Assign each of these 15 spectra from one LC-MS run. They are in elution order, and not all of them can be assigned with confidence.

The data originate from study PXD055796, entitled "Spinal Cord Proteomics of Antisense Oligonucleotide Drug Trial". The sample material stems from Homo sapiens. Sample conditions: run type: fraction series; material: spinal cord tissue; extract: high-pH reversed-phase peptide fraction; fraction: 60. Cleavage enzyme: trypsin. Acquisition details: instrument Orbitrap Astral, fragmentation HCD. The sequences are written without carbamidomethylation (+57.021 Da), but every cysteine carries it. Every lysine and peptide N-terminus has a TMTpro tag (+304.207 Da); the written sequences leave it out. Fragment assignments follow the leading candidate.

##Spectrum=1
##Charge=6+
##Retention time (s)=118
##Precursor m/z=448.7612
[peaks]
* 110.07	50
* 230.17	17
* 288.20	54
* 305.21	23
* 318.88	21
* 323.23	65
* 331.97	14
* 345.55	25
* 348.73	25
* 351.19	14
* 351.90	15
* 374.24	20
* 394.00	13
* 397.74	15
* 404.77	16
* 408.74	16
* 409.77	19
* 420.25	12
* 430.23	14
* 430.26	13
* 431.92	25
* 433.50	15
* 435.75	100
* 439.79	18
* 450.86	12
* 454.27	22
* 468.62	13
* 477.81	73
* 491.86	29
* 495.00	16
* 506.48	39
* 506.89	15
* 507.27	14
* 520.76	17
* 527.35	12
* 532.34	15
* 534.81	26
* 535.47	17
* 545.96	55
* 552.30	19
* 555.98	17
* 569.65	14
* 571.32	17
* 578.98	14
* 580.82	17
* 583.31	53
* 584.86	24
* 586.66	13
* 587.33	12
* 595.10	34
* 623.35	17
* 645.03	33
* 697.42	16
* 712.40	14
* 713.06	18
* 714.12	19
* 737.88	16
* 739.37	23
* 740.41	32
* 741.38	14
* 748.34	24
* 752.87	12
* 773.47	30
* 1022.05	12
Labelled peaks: no assignments
Sequence: unknown

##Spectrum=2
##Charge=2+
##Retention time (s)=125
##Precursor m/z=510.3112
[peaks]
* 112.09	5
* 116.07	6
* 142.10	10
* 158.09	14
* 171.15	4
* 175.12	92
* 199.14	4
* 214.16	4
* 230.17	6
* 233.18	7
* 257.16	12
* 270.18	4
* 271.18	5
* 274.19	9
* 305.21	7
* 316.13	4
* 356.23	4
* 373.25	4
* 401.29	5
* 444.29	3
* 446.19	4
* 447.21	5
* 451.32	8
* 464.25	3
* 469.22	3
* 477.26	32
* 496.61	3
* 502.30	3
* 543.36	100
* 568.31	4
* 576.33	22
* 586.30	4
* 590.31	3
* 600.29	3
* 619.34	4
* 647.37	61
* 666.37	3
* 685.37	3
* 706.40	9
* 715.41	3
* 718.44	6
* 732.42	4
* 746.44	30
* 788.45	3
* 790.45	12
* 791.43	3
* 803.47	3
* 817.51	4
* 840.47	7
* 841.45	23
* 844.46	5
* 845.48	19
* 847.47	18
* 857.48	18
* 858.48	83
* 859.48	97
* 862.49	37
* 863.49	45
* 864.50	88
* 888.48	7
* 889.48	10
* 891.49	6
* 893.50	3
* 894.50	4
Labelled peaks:
* 175.12 = y1 +R
* 274.19 = y2 +V
* 373.25 = y3 +V
* 444.29 = y4 +A
* 543.36 = y5 +V
* 477.26 = b2 +GD
* 576.33 = b3 +V
* 647.37 = b4 +A
* 746.44 = b5 +V
* 158.09 = y1-17
* 257.16 = y2-17
* 356.23 = y3-17
* 718.44 = a5
* 270.18 = internal VAV
* 112.09 = Imm-R-17
* 305.21 = intact tag
Sequence: GDVAVVR
Estimated confidence: confident
Monoisotopic mass: 1018.6096 Da

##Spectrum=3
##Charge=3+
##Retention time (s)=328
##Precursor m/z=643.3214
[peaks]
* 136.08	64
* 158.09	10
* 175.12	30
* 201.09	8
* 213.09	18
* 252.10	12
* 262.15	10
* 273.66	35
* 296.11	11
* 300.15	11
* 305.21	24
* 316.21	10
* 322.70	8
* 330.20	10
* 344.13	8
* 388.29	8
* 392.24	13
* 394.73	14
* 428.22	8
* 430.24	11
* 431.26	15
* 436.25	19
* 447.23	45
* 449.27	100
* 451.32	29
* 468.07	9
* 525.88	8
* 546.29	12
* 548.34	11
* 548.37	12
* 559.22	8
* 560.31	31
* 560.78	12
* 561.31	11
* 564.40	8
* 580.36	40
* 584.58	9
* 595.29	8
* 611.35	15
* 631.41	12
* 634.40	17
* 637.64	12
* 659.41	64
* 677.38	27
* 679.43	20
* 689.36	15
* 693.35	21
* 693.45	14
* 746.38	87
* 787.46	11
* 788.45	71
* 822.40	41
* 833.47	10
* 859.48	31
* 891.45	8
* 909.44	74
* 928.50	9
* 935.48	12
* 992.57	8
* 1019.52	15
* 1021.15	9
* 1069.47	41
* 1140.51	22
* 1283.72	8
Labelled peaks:
* 175.12 = y1 +R
* 262.15 = y2 +S
* 447.23 = y4 +GQ
* 560.31 = y5 +L
* 689.36 = y6 +E
* 746.38 = y7 +G
* 909.44 = y8 +Y
* 1069.47 = y9 +C
* 1140.51 = y10 +A
* 392.24 = b1 +S
* 449.27 = b2 +G
* 659.41 = b4 +PL
* 788.45 = b5 +E
* 859.48 = b6 +A
* 1019.52 = b7 +C
* 158.09 = y1-17
* 431.26 = b2-18
* 631.41 = a4
* 637.64 = parent-17(3+)
* 201.09 = internal EA
* 300.15 = internal GEL
* 136.08 = Imm-Y
* 305.21 = intact tag
Sequence: SGPLEACYGELGQSR
Estimated confidence: confident
Monoisotopic mass: 1926.9430 Da

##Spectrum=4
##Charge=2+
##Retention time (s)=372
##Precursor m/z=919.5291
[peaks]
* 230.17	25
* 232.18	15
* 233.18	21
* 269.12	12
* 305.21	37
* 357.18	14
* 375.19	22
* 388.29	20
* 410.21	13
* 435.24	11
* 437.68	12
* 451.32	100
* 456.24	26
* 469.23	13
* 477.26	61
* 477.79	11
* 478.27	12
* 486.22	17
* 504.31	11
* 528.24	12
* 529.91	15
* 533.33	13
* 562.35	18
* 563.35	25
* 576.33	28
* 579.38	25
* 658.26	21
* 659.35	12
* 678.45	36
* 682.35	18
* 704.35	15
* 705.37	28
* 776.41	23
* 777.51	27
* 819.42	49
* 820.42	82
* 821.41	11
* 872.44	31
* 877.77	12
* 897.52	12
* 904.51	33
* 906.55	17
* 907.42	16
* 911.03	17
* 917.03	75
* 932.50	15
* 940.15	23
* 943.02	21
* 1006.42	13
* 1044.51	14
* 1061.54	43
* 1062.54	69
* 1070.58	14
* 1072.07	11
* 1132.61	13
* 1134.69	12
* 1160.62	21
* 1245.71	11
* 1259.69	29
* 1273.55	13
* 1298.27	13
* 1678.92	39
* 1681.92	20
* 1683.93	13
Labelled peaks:
* 451.32 = y1 +K
* 579.38 = y2 +Q
* 678.45 = y3 +V
* 777.51 = y4 +V
* 906.55 = y5 +E
* 477.26 = b2 +GD
* 576.33 = b3 +V
* 705.37 = b4 +E
* 819.42 = b5 +N
* 932.50 = b6 +I
* 1061.54 = b7 +E
* 1160.62 = b8 +V
* 1259.69 = b9 +V
* 562.35 = y2-17
* 1245.71 = y8-17
* 1044.51 = b7-17
* 904.51 = a6
* 1132.61 = a8
* 911.03 = parent-17(2+)
* 357.18 = internal ENI
* 456.24 = internal VENI
* 486.22 = internal ENIE
* 305.21 = intact tag
Sequence: GDVENIEVVQK
Estimated confidence: confident
Monoisotopic mass: 1837.0442 Da

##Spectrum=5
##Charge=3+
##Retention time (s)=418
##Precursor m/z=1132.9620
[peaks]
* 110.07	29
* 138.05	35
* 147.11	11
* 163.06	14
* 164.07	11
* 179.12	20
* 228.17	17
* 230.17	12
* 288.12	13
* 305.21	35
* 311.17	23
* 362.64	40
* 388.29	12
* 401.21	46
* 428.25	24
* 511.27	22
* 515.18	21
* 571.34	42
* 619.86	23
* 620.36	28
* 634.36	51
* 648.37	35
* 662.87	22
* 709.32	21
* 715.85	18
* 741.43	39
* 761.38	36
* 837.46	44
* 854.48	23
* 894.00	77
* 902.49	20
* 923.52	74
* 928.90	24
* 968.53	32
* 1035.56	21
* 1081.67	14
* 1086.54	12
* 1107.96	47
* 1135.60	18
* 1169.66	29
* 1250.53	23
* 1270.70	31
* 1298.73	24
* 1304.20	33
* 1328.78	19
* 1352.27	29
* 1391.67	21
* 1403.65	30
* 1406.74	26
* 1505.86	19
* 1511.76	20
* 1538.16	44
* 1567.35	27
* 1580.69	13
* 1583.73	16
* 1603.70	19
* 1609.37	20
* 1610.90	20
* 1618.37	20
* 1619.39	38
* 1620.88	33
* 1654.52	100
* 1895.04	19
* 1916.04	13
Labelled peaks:
* 401.21 = y3 +PER
* 1328.78 = y9
* 837.46 = y12(2+) +TED
* 894.00 = y13(2+) +L
* 1916.04 = y14 +E
* 634.36 = b6(2+)
* 741.43 = b8(2+) +TI
* 1610.90 = b9 +E
* 968.53 = b12-18(2+)
* 1270.70 = b15-18(2+)
* 288.12 = internal TGE
Sequence: KQDTGETIELTEDGKPLEVPER
Estimated confidence: probable
Monoisotopic mass: 3395.8606 Da

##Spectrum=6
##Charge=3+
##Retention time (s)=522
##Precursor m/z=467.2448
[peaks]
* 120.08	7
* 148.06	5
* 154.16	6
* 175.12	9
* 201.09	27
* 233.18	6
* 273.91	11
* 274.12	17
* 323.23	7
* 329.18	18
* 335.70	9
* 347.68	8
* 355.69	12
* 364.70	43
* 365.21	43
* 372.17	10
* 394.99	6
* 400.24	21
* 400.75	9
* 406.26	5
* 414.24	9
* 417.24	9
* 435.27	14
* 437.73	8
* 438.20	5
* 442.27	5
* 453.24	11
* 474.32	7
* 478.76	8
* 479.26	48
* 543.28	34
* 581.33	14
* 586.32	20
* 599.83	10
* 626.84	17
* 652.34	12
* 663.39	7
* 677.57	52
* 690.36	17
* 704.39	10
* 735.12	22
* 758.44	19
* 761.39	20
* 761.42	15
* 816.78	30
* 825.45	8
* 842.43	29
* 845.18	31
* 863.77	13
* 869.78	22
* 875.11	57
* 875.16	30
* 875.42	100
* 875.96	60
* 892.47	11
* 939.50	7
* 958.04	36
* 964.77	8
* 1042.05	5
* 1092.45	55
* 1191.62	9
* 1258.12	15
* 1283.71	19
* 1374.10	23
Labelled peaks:
* 175.12 = y1 +R
* 417.24 = y3 +LE
* 690.36 = y5 +SW
* 581.33 = b2 +EF
* 406.26 = a1
* 120.08 = Imm-F
Sequence: EFESWLER
Estimated confidence: probable
Monoisotopic mass: 1398.7104 Da

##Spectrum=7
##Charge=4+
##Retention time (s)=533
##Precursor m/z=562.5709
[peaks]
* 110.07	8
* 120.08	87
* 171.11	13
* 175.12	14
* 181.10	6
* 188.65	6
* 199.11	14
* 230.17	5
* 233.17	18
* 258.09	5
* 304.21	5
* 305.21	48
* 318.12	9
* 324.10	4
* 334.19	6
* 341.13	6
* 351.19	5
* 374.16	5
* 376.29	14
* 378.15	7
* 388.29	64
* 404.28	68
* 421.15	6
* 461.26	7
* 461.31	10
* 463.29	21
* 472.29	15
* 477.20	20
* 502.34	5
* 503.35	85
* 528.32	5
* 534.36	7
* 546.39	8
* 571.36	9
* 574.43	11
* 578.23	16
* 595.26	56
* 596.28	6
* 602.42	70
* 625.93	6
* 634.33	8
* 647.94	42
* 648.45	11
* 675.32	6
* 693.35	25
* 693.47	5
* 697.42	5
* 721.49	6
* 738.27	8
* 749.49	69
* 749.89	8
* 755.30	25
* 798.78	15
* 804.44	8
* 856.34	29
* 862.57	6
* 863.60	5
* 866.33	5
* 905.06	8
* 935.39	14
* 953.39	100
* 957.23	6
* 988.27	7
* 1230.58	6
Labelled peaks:
* 175.12 = y1 +R
* 595.26 = y4 +PYC
* 755.30 = y5 +C
* 378.15 = y5(2+)
* 856.34 = y6 +T
* 953.39 = y7 +P
* 477.20 = y7(2+)
* 693.35 = y8(2+) +K
* 749.89 = y9(2+) +I
* 404.28 = b1 +V
* 503.35 = b2 +V
* 602.42 = b3 +V
* 749.49 = b4 +F
* 862.57 = b5 +I
* 647.94 = b6(2+) +K
* 318.12 = y2-17
* 578.23 = y4-17
* 738.27 = y5-17
* 935.39 = y7-18
* 376.29 = a1
* 574.43 = a3
* 721.49 = a4
* 171.11 = internal PT-28
* 181.10 = internal PT-18
* 199.11 = internal PT
* 258.09 = internal CP
* 324.10 = internal YC
* 421.15 = internal CPY
* 546.39 = internal IK
* 120.08 = Imm-F
* 305.21 = intact tag
Sequence: VVVFIKPTCPYCR
Estimated confidence: confident
Monoisotopic mass: 2246.2565 Da

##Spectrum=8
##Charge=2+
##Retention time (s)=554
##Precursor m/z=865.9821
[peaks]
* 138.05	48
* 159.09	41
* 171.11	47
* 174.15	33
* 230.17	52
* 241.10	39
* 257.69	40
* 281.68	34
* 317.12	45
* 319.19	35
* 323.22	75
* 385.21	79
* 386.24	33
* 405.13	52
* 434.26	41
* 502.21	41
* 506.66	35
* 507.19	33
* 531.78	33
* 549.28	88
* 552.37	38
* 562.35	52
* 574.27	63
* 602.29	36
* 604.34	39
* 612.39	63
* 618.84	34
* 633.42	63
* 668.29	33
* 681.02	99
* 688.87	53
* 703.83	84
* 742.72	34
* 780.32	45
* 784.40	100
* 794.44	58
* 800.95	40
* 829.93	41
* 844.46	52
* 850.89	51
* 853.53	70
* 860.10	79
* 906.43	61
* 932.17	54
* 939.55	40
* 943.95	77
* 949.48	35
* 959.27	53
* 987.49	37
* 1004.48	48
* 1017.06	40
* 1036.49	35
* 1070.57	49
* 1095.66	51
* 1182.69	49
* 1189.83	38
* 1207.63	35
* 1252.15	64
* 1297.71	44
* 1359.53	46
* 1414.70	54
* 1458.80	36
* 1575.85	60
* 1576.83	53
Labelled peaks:
* 612.39 = y5
* 853.53 = y8 +AGL
* 1095.66 = y10 +LE
* 1182.69 = y11 +S
* 1297.71 = y12 +D
* 434.26 = b1 +E
* 549.28 = b2 +D
* 949.48 = b6
Sequence: EDSLEAGLPLQVR
Estimated confidence: probable
Monoisotopic mass: 1729.9535 Da

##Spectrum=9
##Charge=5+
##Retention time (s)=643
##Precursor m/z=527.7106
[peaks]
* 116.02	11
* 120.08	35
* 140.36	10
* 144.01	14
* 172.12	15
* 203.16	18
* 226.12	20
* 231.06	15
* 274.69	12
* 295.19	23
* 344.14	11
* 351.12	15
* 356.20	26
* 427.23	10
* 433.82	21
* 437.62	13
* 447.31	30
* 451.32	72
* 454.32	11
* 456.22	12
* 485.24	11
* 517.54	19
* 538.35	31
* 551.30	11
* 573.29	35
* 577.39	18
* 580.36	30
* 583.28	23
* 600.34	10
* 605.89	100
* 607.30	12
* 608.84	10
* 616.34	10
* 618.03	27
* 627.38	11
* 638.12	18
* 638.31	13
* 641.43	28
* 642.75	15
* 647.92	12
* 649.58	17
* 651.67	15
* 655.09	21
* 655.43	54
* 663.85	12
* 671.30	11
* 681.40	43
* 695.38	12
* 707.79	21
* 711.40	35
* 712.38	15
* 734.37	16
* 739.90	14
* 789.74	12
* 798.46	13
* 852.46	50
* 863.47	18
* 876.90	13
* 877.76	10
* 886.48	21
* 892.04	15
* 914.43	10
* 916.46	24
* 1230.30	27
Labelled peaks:
* 451.32 = y1 +K
* 538.35 = y2 +S
* 852.46 = y5 +PGC
* 447.31 = b3(2+) +KGV
* 577.39 = b5(2+) +LF
* 605.89 = b6(2+) +G
* 655.43 = b7(2+) +V
* 892.04 = b12(2+)
* 226.12 = internal PGA
* 120.08 = Imm-F
Sequence: KGVLFGVPGAFTPGCSK
Estimated confidence: probable
Monoisotopic mass: 2633.5185 Da

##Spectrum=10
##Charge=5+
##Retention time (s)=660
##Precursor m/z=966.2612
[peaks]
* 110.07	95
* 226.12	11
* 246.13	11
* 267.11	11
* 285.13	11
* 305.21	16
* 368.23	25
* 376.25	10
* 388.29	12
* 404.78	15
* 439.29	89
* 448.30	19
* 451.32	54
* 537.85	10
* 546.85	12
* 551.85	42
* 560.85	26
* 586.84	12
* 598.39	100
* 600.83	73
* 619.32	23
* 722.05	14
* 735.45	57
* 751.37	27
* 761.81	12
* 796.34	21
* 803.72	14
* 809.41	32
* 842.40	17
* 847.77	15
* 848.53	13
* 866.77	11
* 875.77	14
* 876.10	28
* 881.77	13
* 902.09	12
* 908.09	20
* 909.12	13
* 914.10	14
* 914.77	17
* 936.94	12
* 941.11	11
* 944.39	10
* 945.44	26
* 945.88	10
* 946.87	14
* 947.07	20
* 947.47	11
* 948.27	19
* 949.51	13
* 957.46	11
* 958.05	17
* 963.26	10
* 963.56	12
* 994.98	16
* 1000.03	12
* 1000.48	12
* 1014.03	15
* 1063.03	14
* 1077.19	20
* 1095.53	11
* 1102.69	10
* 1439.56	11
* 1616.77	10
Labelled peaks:
* 451.32 = y1 +K
* 598.39 = y2 +F
* 735.45 = y3 +H
* 368.23 = y3(2+)
* 848.53 = y4 +L
* 963.56 = y5 +D
* 619.32 = y7(2+) +NC
* 751.37 = y9(2+) +TY
* 1616.77 = y10 +D
* 945.44 = y12(2+) +CL
* 994.98 = y13(2+) +V
* 376.25 = b1 +A
* 404.78 = b2(2+) +K
* 600.83 = b5(2+) +S(ph)PQ
* 1063.03 = b13(2+)
* 803.72 = b15(3+) +HF
* 914.10 = b18(3+) +DDT
* 936.94 = y12-17(2+)
* 439.29 = b3-98(2+)
* 1102.69 = b5-98
* 551.85 = b5-98(2+)
* 949.51 = b12-98(2+)
* 1014.03 = b13-98(2+)
* 226.12 = internal PQ
* 267.11 = internal EH
* 285.13 = internal HF
* 110.07 = Imm-H
* 305.21 = intact tag
Sequence: AKS(ph)PQPPVEEEDEHFDDTVVCLDTYNCDLHFK
Estimated confidence: confident
Monoisotopic mass: 4826.2703 Da

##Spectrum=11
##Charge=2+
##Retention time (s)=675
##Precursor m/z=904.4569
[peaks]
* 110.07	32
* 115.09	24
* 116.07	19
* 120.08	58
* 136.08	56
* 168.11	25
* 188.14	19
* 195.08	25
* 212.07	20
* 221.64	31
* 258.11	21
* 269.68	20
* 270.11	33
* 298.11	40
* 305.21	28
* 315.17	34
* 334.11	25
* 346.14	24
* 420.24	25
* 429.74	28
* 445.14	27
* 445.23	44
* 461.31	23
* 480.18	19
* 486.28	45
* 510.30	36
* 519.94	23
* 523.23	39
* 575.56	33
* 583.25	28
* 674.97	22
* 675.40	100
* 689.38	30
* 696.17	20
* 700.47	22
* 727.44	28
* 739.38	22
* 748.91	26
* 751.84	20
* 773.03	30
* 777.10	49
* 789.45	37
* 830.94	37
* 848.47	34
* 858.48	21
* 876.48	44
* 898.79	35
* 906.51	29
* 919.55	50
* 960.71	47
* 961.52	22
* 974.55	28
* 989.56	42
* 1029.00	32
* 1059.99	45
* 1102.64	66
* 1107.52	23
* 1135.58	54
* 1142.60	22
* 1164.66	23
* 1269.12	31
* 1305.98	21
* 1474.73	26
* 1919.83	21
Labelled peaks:
* 116.07 = y1 +P
* 420.24 = b1 +D
* 675.40 = b4 +AAI
* 789.45 = b5 +N
* 876.48 = b6 +S
* 989.56 = b7 +L
* 1102.64 = b8 +L
* 858.48 = b6-18
* 848.47 = a6
* 305.21 = intact tag
Sequence: DAAINSLLQM(ox)GEEP
Estimated confidence: confident
Monoisotopic mass: 1806.8994 Da

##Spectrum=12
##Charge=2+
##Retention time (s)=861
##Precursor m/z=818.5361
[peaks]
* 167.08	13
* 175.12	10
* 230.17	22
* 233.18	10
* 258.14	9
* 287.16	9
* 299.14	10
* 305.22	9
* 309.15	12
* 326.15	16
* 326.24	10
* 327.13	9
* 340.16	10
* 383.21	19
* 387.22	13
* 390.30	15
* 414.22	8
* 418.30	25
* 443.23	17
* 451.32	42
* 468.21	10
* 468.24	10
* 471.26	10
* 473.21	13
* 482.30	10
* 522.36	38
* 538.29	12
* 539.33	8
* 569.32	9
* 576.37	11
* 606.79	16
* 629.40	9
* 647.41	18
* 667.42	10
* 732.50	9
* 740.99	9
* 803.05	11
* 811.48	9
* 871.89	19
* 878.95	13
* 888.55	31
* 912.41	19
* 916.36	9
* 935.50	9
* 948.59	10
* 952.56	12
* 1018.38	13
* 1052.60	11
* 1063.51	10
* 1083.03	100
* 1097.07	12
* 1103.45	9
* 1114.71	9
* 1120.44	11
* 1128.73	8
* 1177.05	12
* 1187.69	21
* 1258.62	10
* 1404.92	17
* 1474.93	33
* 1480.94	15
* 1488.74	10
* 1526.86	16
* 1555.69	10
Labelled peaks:
* 451.32 = y1 +K
* 522.36 = y2 +A
* 418.30 = b1 +L
* 576.37 = b3 +AS
* 647.41 = b4 +A
* 888.55 = b7 +LAG
* 1114.71 = b9 +LI
* 629.40 = b4-18
* 390.30 = a1
Sequence: LASALAGLIAK
Estimated confidence: confident
Monoisotopic mass: 1635.0580 Da

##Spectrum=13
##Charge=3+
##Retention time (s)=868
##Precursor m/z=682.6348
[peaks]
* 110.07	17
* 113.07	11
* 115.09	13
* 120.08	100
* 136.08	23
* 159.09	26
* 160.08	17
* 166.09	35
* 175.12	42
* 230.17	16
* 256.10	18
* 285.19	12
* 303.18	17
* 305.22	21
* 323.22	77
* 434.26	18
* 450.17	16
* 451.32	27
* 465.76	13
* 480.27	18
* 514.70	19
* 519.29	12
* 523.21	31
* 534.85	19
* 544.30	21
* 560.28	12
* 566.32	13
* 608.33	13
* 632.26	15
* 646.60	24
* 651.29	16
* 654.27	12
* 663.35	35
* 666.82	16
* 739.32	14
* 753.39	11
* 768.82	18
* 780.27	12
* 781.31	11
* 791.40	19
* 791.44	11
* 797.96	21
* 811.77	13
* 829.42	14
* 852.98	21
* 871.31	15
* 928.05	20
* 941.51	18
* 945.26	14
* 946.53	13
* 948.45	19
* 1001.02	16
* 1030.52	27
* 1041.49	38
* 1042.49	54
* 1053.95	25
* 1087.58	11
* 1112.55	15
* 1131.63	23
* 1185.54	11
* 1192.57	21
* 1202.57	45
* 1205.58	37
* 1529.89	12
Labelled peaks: no assignments
Sequence: unknown

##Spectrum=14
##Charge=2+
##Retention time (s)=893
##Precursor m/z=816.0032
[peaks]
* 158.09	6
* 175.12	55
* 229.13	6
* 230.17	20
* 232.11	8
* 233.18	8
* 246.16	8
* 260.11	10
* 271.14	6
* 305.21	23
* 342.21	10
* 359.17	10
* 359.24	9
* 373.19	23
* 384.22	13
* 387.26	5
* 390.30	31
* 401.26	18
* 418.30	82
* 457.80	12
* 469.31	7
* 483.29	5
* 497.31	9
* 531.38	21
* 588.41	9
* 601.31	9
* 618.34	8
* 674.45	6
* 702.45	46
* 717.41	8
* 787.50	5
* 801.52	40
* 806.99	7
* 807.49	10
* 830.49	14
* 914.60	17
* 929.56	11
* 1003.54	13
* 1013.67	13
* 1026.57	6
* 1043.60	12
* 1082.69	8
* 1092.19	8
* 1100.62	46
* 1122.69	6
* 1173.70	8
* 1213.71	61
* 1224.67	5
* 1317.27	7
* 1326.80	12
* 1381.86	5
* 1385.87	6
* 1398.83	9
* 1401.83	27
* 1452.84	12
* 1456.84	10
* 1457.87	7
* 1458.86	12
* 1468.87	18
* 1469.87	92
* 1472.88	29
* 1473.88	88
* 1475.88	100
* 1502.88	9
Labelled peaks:
* 175.12 = y1 +R
* 246.16 = y2 +A
* 359.24 = y3 +L
* 618.34 = y5 +CV
* 717.41 = y6 +V
* 830.49 = y7 +L
* 929.56 = y8 +V
* 1043.60 = y9 +N
* 1100.62 = y10 +G
* 1213.71 = y11 +L
* 418.30 = b1 +L
* 531.38 = b2 +L
* 588.41 = b3 +G
* 702.45 = b4 +N
* 801.52 = b5 +V
* 914.60 = b6 +L
* 1013.67 = b7 +V
* 1173.70 = b8 +C
* 1385.87 = b10 +VL
* 158.09 = y1-17
* 229.13 = y2-17
* 342.21 = y3-17
* 601.31 = y5-17
* 1026.57 = y9-17
* 390.30 = a1
* 674.45 = a4
* 806.99 = parent-18(2+)
* 807.49 = parent-17(2+)
* 232.11 = internal VC-28
* 260.11 = internal VC
* 271.14 = internal GNV
* 359.17 = internal VCV
* 373.19 = internal LVC
* 384.22 = internal LGNV
* 305.21 = intact tag
Sequence: LLGNVLVCVLAR
Estimated confidence: confident
Monoisotopic mass: 1629.9925 Da

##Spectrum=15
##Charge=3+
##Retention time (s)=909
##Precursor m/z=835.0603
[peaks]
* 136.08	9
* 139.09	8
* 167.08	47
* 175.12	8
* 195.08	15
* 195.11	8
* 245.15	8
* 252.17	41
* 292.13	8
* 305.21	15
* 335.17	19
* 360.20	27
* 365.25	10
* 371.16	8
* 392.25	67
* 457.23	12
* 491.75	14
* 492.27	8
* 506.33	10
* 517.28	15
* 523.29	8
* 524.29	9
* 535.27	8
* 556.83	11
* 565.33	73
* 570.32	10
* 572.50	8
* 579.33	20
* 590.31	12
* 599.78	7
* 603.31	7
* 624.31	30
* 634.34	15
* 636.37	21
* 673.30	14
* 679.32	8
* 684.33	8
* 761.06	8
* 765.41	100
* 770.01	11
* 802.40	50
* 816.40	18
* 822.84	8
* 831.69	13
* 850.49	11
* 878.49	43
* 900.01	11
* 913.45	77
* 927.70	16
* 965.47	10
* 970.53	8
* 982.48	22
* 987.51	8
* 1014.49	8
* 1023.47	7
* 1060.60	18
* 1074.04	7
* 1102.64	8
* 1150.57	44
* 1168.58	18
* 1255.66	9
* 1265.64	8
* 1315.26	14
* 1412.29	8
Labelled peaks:
* 175.12 = y1 +R
* 360.20 = y3 +GQ
* 590.31 = y5 +MV
* 816.40 = y7 +PE
* 913.45 = y8 +P
* 457.23 = y8(2+)
* 673.30 = y12(2+)
* 392.25 = b1 +S
* 636.37 = b3 +PF
* 765.41 = b4 +E
* 878.49 = b5 +I
* 982.48 = y9-98
* 491.75 = y9-98(2+)
* 1150.57 = y11-98
* 624.31 = y12-98(2+)
* 1060.60 = b7-98
* 850.49 = a5
* 802.40 = parent-98(3+)
* 195.11 = internal PP
* 305.21 = intact tag
Sequence: SPFEIIS(ph)PPAS(ph)PPEMVGQR
Estimated confidence: confident
Monoisotopic mass: 2502.1592 Da